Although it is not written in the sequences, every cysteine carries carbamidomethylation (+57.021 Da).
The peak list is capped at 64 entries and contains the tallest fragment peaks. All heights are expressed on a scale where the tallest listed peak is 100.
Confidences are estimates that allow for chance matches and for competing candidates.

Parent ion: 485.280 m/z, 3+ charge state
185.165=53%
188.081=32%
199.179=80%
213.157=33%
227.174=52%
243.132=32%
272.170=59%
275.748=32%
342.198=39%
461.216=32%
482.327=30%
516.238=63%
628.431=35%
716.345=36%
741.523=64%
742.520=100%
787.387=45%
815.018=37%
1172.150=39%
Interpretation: VLELVLASLDEPR
Confidence: 0.99
Mods: none | Matched intensity: 37% | Cleavages seen: 6 of 12 | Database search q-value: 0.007 | Observed mass: 1452.818 Da
Peak identities: 185.17 [a_2], 213.16 [b_2], 272.17 [y_2], 342.20 [b_3], 516.24 [y_4], 716.35 [y_6], 787.39 [y_7]

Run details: For digestion, trypsin was used. Spectra were acquired by HCD fragmentation; the instrument was Orbitrap Exploris 480.